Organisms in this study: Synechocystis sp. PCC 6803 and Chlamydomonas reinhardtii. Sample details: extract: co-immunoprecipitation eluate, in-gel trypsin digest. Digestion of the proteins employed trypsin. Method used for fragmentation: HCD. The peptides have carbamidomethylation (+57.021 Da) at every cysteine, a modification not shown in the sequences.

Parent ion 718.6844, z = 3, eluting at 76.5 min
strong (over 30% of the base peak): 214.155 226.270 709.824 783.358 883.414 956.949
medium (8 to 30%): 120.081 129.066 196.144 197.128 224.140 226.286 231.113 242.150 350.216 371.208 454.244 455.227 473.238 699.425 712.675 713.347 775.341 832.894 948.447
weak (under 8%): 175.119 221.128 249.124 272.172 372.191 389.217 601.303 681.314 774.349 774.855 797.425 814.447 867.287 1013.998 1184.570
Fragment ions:
y1+	175.119
y2+	272.172
y6+	699.425
y6++	350.216
y7+	814.447
y11++	601.303
y12++	681.314
y13++	709.824
y14++	783.358
y15++	832.894
y16++	883.414
y17++	956.949
b2+	242.150
b3+	389.217
y7-NH3+	797.425
y11-NH3+	1184.570
y14-H2O++	774.349
b2-H2O+	224.140
b3-H2O+	371.208
b3-NH3+	372.191
b4-NH3+	473.238
a2+	214.155
p-H2O+++	712.675
internal FT-CO	221.128
internal FT-H2O	231.113
internal FT	249.124
imm. F	120.081
y14-H2O++ M+1	774.855
Best hit: QIFTVFGCSGNEDASIRPR (99%)
PTMs: only the fixed ones
Explained intensity: 75%
Bond coverage: 11 of 18
Protein match: Mur ligase central domain-containing protein (CHLRE_12g519900v5, A0A2K3D404)
Stretches of unproven order: Q1-I2, S9-E12, A14-R17